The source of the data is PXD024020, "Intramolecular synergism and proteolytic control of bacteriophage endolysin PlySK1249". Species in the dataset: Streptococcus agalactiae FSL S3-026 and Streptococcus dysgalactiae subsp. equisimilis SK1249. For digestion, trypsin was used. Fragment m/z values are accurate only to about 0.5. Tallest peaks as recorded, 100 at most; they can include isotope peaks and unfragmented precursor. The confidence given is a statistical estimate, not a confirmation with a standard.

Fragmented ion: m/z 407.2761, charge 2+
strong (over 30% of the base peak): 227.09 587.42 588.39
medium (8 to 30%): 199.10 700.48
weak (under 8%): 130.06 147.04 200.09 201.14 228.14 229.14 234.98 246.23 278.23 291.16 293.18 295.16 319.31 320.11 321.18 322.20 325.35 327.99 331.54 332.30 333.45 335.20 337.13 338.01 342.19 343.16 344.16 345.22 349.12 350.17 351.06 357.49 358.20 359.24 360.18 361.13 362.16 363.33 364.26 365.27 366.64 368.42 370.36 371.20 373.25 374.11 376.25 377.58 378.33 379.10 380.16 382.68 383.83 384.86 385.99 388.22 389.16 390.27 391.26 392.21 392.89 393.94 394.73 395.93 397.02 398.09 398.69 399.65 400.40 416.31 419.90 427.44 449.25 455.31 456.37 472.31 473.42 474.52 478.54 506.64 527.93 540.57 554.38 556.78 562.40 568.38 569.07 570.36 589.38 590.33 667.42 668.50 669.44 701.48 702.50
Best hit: ILDLIVK (confidence 99%)
Modified residues: none
Chemical formula: C39H72N8O10
Bond coverage: 4 of 6
Measured neutral mass: 812.538 Da
Residues whose order the peaks leave open: L4-V6
Peak annotations: 199.10 -> a2, 227.09 -> b2, 472.31 -> y4, 473.42 -> y4 isotope, 587.42 -> y5, 588.39 -> y5 isotope, 667.42 -> b6, 668.50 -> b6 isotope, 700.48 -> y6, 701.48 -> y6 isotope